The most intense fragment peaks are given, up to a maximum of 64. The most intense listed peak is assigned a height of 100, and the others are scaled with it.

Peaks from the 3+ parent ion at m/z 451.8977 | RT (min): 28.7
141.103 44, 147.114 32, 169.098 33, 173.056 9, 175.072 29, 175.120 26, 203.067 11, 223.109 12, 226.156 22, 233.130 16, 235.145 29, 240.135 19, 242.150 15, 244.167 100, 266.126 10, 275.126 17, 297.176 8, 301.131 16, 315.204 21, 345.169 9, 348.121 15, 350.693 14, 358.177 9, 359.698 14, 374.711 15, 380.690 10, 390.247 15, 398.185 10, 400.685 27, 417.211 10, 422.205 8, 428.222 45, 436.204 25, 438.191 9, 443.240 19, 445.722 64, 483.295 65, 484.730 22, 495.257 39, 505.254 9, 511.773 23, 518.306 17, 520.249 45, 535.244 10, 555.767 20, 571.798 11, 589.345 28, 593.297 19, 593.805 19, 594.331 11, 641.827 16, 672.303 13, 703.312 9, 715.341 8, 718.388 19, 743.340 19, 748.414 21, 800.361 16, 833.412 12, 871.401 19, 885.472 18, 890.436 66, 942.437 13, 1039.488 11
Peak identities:
* 244.167 = y2
* 483.295 = y5
* 428.222 = y11 3+
* 520.249 = b9 2+
* 141.103 = a2
* 169.098 = b2
* 147.114 = y1
* 436.204 = b7 2+
* 511.773 = y9 2+
* 484.730 = b8 2+
* 226.156 = y2-H2O
* 315.204 = y3
* 748.414 = y7
* 555.767 = b10 2+
* 240.135 = internal-PAA
* 743.340 = b6
* 871.401 = b7
* 593.297 = y10 2+
* 443.240 = y8 2+
* 885.472 = y8
* 275.126 = internal-HH
* 301.131 = internal-YH
* 800.361 = internal-PYHHHQ
* 641.827 = y11 2+
* 374.711 = y7 2+
* 242.150 = y5 2+
* 672.303 = internal-PYHHH
* 594.331 = y6-NH3
* 1039.488 = b9
* 398.185 = internal-PYH
* 535.244 = internal-PYHH
* 266.126 = internal-HQ
* 438.191 = internal-YHH
* 715.341 = a6
Best hit: APYHHHQPAAPK (firm)
Modifications: none | Elemental formula: C62H88N20O15 | Intensity explained: 58% | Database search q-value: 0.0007 | Protein's organism: Homo sapiens | Neutral mass: 1352.671 Da | Specificity: one end was not made by the enzyme | Residues the ladder does not order: none

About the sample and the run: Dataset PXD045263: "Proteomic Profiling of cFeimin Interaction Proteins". Origin (species): Homo sapiens. Protease used: trypsin. Tandem mass spectra were obtained on Orbitrap Fusion by means of HCD fragmentation.